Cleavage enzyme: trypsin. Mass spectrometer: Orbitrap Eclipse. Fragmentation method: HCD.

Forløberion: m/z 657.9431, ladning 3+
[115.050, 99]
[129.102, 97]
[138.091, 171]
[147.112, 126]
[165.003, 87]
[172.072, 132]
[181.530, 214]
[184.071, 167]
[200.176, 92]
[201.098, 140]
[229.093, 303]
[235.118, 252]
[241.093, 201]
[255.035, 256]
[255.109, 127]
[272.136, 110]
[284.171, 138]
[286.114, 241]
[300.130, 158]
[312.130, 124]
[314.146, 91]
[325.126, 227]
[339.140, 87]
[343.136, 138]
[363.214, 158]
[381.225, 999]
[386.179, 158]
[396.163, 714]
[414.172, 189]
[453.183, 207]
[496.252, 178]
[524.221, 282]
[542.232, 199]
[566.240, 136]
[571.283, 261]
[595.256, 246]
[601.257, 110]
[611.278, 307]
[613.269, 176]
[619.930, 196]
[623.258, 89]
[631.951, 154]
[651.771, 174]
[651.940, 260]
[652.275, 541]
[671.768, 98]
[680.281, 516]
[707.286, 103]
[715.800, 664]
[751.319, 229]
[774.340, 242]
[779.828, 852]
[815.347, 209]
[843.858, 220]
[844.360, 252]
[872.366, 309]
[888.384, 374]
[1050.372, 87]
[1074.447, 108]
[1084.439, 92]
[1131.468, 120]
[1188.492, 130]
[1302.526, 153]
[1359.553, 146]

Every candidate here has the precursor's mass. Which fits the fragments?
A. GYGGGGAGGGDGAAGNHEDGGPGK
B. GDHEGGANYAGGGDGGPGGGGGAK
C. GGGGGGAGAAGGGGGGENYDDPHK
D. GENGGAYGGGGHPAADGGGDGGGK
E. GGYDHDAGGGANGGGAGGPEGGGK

Answer: C
The counts of b and y ions that match are 1 for A, 2 for B, 31 for C, 1 for D and 2 for E.

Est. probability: 99%
Peak assignments: y3 at 381.23 | y17^2 at 779.83 | b7-H2O at 396.16 | y15^2 at 715.80 | prec-H2O^3 iso1 at 652.28 | y14^2 at 680.28 | y7 at 888.38 | y20^2 at 872.37 | y5 at 611.28 | b4 at 229.09 | b9-H2O at 524.22 | prec-H2O^3 at 651.94 | int. PH at 235.12 | y19^2 iso1 at 844.36 | b10-H2O at 595.26 | y6 at 774.34 | b5 at 286.11 | y16^2 at 751.32 | b6-H2O at 325.13 | y19^2 at 843.86 | y18^2 at 815.35 | b8-H2O at 453.18 | b9 at 542.23 | y22^3 at 619.93 | b7 at 414.17 | y4 at 496.25 | b10 at 613.27 | y13^2 at 651.77 | y3-H2O at 363.21 | a7 at 386.18 | y13 at 1302.53 | y14 at 1359.55 | a4 at 201.10 | b6 at 343.14 | y2 at 284.17 | y10^2 at 566.24 | b3 at 172.07 | y11 at 1188.49 | y1 at 147.11 | y10 at 1131.47 | y9 at 1074.45 | y15-NH3^2 at 707.29 | b2 at 115.05 | y14-NH3^2 at 671.77 | y1-H2O at 129.10 | b17 at 1084.44 | y12^2 at 623.26